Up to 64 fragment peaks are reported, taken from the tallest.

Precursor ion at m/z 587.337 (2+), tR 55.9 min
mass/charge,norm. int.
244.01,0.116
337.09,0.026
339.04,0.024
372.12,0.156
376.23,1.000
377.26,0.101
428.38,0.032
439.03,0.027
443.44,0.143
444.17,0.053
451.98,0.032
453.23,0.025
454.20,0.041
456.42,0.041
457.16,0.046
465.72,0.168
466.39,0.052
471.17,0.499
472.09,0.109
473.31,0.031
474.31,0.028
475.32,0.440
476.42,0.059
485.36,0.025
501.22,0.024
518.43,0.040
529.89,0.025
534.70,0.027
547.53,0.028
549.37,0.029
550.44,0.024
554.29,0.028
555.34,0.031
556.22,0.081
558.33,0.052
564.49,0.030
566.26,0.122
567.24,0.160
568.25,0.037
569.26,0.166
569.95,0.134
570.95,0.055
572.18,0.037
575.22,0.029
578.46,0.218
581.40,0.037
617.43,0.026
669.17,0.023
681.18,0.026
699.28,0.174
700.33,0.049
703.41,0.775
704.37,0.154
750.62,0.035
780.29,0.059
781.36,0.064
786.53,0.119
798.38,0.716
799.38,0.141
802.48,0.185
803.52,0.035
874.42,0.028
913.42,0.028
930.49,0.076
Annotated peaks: b2 244.01 | b3 372.12 | y1 376.23 | y1 M+1 377.26 | b4-17 454.20 | y6^2 465.72 | b4 471.17 | b4 M+1 472.09 | y2 475.32 | y2 M+1 476.42 | a5 556.22 | b5-18 566.26 | b5-17 567.24 | b5-17 M+1 568.25 | parent-18^2 578.46 | b6-18 681.18 | b6 699.28 | b6 M+1 700.33 | y4 703.41 | y4 M+1 704.37 | b7-18 780.29 | b7-17 781.36 | b7 798.38 | b7 M+1 799.38 | y5 802.48 | y5 M+1 803.52 | y6 930.49
Top hit: DQQVLDVK[+229.1629]
Estimated probability: 99%
Also possible: n/a
Modifications: a TMT 6/10/11-plex tag on K8
Calculated mass: 1172.6604 Da
Cleavages seen: 5 of 7
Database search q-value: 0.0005

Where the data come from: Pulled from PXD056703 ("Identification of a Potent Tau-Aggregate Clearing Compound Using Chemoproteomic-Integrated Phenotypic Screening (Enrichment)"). Taxonomy: Homo sapiens. Conditions of this sample: strain: SH-SY5Y; material: cell lysate; extract: streptavidin enrichment of probe-labelled proteins. Digestion: trypsin. Which instrument and fragmentation? Orbitrap Fusion Lumos and CID. Fragment masses are of low resolution, good to about 0.5 m/z.